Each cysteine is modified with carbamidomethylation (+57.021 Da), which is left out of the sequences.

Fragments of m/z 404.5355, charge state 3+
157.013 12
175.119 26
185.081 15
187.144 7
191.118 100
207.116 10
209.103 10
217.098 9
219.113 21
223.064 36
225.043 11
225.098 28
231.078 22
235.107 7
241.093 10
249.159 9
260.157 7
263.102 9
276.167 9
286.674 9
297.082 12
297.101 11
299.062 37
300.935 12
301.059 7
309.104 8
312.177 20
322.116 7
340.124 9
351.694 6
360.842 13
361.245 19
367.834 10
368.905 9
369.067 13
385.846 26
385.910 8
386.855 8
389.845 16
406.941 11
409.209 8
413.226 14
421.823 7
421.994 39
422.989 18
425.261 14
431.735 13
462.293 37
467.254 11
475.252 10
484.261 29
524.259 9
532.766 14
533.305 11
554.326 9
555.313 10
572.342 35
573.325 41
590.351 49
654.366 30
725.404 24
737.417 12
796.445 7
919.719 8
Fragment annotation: y6+ (654.366), y4+ (484.261), y1+ (175.119), y7+ (725.404), y10++ (532.766), y3+ (413.226), y8++ (431.735), y9++ (475.252), y3++ (207.116), y2+ (276.167), b2+ (263.102), a2+ (235.107)
Best match: FDSHAGIAHTR - firm, 99%
Theoretical neutral mass: 1210.5843 Da | Precursor neutral mass: 1210.585 Da | Termini: one end was not made by the enzyme

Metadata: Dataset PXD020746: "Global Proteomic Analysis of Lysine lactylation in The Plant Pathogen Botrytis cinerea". Conditions of this sample: organism: Botrytis cinerea; strain: B05.10; material: mycelium; genotype: wild type; medium: YEPD; extract: anti-lactyllysine enriched tryptic peptides. Digestion was done with trypsin. MS instrument: Q Exactive HF | fragmentation: HCD.